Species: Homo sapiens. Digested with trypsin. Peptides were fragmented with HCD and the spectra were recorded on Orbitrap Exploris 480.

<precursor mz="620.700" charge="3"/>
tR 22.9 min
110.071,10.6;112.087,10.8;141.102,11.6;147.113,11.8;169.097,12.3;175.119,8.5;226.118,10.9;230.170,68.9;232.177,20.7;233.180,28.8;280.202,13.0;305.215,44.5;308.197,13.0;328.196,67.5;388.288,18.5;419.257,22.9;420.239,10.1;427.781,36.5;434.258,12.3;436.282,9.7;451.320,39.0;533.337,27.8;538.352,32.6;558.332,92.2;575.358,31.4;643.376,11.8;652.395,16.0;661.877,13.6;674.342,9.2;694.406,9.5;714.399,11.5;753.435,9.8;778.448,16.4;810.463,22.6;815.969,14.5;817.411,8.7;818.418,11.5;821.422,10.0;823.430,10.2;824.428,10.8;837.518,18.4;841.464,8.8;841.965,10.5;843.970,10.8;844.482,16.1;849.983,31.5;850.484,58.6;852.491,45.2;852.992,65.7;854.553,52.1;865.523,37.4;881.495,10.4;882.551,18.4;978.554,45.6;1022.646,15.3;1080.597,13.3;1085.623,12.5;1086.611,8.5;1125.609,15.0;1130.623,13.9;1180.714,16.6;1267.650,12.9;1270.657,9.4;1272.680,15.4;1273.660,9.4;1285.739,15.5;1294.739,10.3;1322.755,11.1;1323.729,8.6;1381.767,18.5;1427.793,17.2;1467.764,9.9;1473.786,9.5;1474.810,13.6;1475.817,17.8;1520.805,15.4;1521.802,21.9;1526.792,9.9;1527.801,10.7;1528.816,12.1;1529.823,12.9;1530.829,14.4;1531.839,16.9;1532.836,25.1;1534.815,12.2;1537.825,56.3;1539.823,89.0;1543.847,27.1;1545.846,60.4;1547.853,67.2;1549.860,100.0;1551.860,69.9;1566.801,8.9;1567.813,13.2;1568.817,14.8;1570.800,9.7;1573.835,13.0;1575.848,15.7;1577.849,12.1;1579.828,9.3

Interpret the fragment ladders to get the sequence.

Converting the precursor at m/z 620.700 (3+) to neutral mass gives 1859.078 Da.

For the y series, read from the C-terminus and start from water plus a proton (19.018):
y1 451.320: +432.302 = K(+304.21)
y2 538.352: +87.032 = S
y3 652.395: +114.043 = N
y4 753.435: +101.040 = T
y5 810.463: +57.028 = G
y6 881.495: +71.032 = A
y7 978.554: +97.059 = P
y 1285.739: +307.185 = an unread stretch
From the final y ion to the full peptide (MH+): 574.35 = maybe N + R, after taking off the terminal +304.21; order not shown

Stepping through the b ions from the N-terminus, beginning from a proton (1.007):
b1 419.257: +418.250 = N with the terminal +304.21
b2 575.358: +156.101 = R
b 882.551: +307.193 = an unread stretch
b 1322.755: +440.204 = an unread stretch
From the last b ion to the whole peptide (MH+, less water): 519.32 = maybe K(+304.21) + S; order not shown

These steps get as far as (+304.21)-NR[307.193 Da]PAGTNSK(+304.21), leaving the gaps open.

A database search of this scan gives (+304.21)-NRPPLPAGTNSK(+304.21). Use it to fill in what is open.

- PPL: calculated 307.190, observed 307.193
Peptide mass: 1859.087 Da (calculated).

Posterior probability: 0.99
Marked peaks: 112.087 -> imm. R-NH3; 226.118 -> PAG internal; 305.215 -> intact tag; 308.197 -> PPL internal; 328.196 -> b3-NH3 2+; 419.257 -> b1; 451.320 -> y1; 538.352 -> y2; 558.332 -> b2-NH3; 575.358 -> b2; 643.376 -> y10 2+; 652.395 -> y3; 661.877 -> b10 2+; 753.435 -> y4; 810.463 -> y5; 854.553 -> a5; 865.523 -> b5-NH3; 881.495 -> y6; 882.551 -> b5; 978.554 -> y7; 1285.739 -> y10; 1322.755 -> b10